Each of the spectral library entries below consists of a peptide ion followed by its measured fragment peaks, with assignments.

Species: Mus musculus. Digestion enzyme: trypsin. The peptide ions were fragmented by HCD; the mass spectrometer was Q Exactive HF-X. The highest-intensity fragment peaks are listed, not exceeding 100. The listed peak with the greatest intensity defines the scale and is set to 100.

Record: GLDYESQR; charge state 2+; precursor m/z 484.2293
101.071 <5> <Q immonium>
102.055 <9> <E immonium>
102.878 <3>
104.053 <3>
110.072 <29>
112.051 <3>
115.087 <6>
120.072 <3>
120.081 <35>
129.066 <3>
129.093 <4>
129.102 <41>
130.086 <8>
136.062 <13>
136.076 <42> <Y immonium>
143.105 <3>
143.118 <100> <a2>
147.113 <10>
157.097 <8>
165.103 <7>
167.082 <3>
171.113 <35> <b2>
175.119 <25> <y1>
183.149 <6>
185.092 <8>
185.166 <6>
189.087 <3>
199.107 <3>
202.080 <3>
207.113 <20>
209.104 <3>
216.099 <3>
216.646 <8>
216.672 <11>
217.082 <3>
227.103 <3>
229.120 <3>
235.109 <4>
244.165 <7>
249.098 <3>
251.102 <17>
255.146 <4>
258.145 <8> <a3>
262.083 <3>
262.150 <3>
267.109 <6>
272.172 <47>
278.113 <5>
279.096 <4>
286.140 <15> <b3>
303.176 <3> <y2>
303.912 <4>
303.952 <7>
305.135 <3>
310.116 <8>
310.176 <4>
353.156 <4>
364.121 <4>
373.213 <3>
376.706 <4>
382.158 <4>
390.209 <21> <y3>
397.220 <4>
397.721 <15>
418.225 <3>
421.202 <3>
433.253 <5>
462.246 <3>
475.227 <10> <precursor-H2O^2+>
489.274 <10>
512.317 <5>
515.286 <13>
519.254 <30> <y4>
534.286 <4>
539.289 <3>
546.338 <3>
556.331 <3>
564.280 <3>
572.284 <5>
585.333 <9>
586.339 <11>
588.339 <11>
605.324 <5>
622.281 <5>
627.355 <3>
628.363 <5>
652.300 <6>
656.375 <8>
657.375 <23>
660.379 <6>
665.291 <4>
682.316 <38> <y5>
685.398 <13>
721.342 <5>
746.413 <5>
779.331 <9> <y6-H2O>
780.312 <3> <y6-NH3>
797.344 <67> <y6>
803.432 <5>
826.439 <3>
Probability: 0.99

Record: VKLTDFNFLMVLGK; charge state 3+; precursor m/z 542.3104
104.053 <12> <M immonium>
105.067 <5>
113.072 <6>
120.081 <100> <F immonium>
129.103 <39> <y1-H2O>
144.236 <5>
186.124 <7> <y2-H2O>
203.120 <9> <internal MV-CO>
204.134 <35> <y2>
228.170 <14> <b2>
231.117 <8> <internal MV>
245.131 <7> <internal LM>
262.120 <12> <internal FN>
303.934 <58>
317.218 <45> <y3>
364.696 <5>
365.473 <6>
377.245 <5>
395.731 <5> <y7-NH3^2+>
404.478 <5>
416.287 <31> <y4>
469.265 <9>
517.288 <15>
547.328 <70> <y5>
552.853 <5>
557.326 <8> <b5>
660.411 <29> <y6>
692.234 <8>
704.394 <8> <b6>
719.396 <8>
759.862 <6>
807.485 <14> <y7>
818.442 <18> <b7>
965.502 <10> <b8>
Probability: 0.99

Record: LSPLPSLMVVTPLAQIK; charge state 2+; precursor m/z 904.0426
101.071 <12> <Q immonium>
110.072 <15>
111.168 <8>
119.556 <8>
120.082 <15>
129.103 <19> <y1-H2O>
136.076 <13>
146.433 <8>
157.098 <10>
157.134 <10>
164.685 <8>
169.097 <10>
173.129 <20> <a2>
175.120 <24>
183.150 <41>
185.093 <17>
197.129 <24>
200.103 <10>
201.123 <21> <b2>
208.662 <9>
211.145 <39>
213.086 <9>
215.141 <12>
229.119 <15>
242.151 <9>
252.135 <12>
270.145 <21>
276.624 <9>
280.165 <43> <b3-H2O>
284.165 <10>
298.176 <55> <b3>
303.929 <100>
371.174 <9>
383.267 <24> <a4>
397.206 <9>
411.262 <16> <b4>
426.245 <11>
429.216 <27> <internal PSLM>
511.288 <10>
528.282 <11> <internal PSLMV>
544.278 <11>
589.838 <14>
623.265 <10>
627.363 <12>
638.364 <81>
669.432 <31> <y6>
681.881 <12>
697.674 <13>
698.916 <28> <y13^2+>
710.296 <10>
755.477 <10>
770.478 <32> <y7>
777.389 <11>
794.461 <31>
838.404 <18>
839.333 <11>
869.545 <38> <y8>
951.453 <10>
952.459 <16>
961.478 <14>
968.610 <28> <y9>
982.553 <23>
1022.518 <11>
1099.651 <28> <y10>
1100.674 <16>
1115.513 <10>
1178.663 <11>
1212.745 <14> <y11>
1252.625 <14>
1396.832 <71> <y13>
Probability: 0.99

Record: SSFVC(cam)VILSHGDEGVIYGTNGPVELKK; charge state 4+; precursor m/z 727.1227
102.055 <4> <E immonium>
110.072 <5> <H immonium>
120.081 <100> <F immonium>
129.066 <3>
129.102 <6> <y1-H2O>
133.043 <37> <C(cam) immonium>
136.076 <24> <Y immonium>
147.076 <9> <a2>
147.113 <4> <y1>
159.092 <4>
175.072 <8> <b2>
175.119 <9>
191.118 <38>
207.113 <3>
219.113 <24>
219.149 <10>
232.074 <7>
232.113 <4>
235.108 <4>
247.145 <3>
249.124 <3>
249.159 <5>
260.107 <6>
277.118 <4>
277.155 <4>
280.111 <20>
288.135 <6>
303.927 <7>
304.130 <20> <b3-H2O>
308.107 <6>
322.140 <10> <b3>
351.148 <6>
373.192 <3> <internal C(cam)VI>
374.119 <3>
379.143 <32>
403.700 <6>
421.209 <3> <b4>
423.131 <8>
425.262 <14>
435.203 <3>
521.799 <3> <y10^2+>
540.288 <6>
562.291 <5>
584.279 <5>
589.311 <4>
598.973 <6>
603.332 <5> <y11^2+>
603.830 <5> <y11^2+ isotope>
605.800 <11>
641.324 <18>
648.615 <11>
654.620 <26>
659.873 <3> <y12^2+>
661.254 <6>
669.332 <11>
696.835 <4>
705.841 <17>
743.064 <5>
761.356 <8>
770.356 <20>
770.484 <3> <y7>
776.083 <3>
806.390 <21>
818.871 <4>
819.369 <6>
823.425 <4>
827.878 <62>
829.095 <12> <y23^3+>
849.434 <4>
862.112 <4> <y24^3+>
877.466 <3>
884.532 <5> <y8>
888.459 <4> <y17^2+>
892.404 <5>
897.951 <5>
898.464 <4>
901.411 <56>
908.441 <4>
919.475 <8>
942.372 <7>
957.490 <3>
972.428 <4>
972.917 <8>
981.427 <49>
985.555 <4> <y9>
1000.503 <3> <y19^2+>
1001.017 <5>
1008.450 <6>
1016.942 <14>
1042.592 <13> <y10>
1057.050 <3> <y20^2+>
1076.571 <5>
1113.590 <4> <y21^2+>
1123.573 <7>
1167.540 <8>
1205.653 <9> <y11>
1210.588 <8>
1266.614 <3>
1280.648 <4>
1281.640 <6>
Probability: 0.99